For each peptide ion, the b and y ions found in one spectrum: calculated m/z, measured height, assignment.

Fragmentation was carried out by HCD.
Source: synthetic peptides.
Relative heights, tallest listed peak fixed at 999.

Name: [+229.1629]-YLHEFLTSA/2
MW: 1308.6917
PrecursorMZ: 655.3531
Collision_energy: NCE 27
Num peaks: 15
177.0870 60 y2
278.1347 120 y3
386.7132 410 b4^2
391.2187 40 y4
393.2336 10 b1
460.2474 999 b5^2
506.3176 50 b2
516.7894 849 b6^2
538.2871 30 y5
567.3133 509 b7^2
610.8293 160 b8^2
643.3765 110 b3
772.4191 140 b4
919.4875 100 b5
1032.5715 90 b6

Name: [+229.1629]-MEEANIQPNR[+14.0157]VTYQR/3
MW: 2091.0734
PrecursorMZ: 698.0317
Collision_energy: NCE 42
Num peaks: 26
175.1190 589 y1
303.1775 70 y2
361.2107 200 b1
466.2408 90 y3
490.2533 270 b2
524.2883 50 y8^2
567.2885 180 y4
588.3176 30 y9^2
619.2959 509 b3
644.8597 30 y10^2
666.3569 190 y5
690.3330 529 b4
701.8811 20 y11^2
713.8691 30 b10^2
737.3997 90 y12^2
763.4034 30 b11^2
801.9210 60 y13^2
804.3759 999 b5
813.9272 40 b12^2
866.4423 60 y14^2
895.4589 20 b13^2
917.4600 170 b6
959.4882 70 b14^2
1045.5186 80 b7
1047.5695 20 y8
1142.5713 30 b8

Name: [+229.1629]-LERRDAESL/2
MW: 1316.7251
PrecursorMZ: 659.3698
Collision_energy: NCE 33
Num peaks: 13
132.1019 20 y1
219.1339 70 y2
343.2543 80 b1
392.7532 440 b4^2
423.7250 120 y7^2
450.2667 999 b5^2
472.2969 689 b2
485.7852 140 b6^2
550.3065 999 b7^2
593.8225 400 b8^2
628.3979 120 b3
690.3417 120 y6
846.4428 390 y7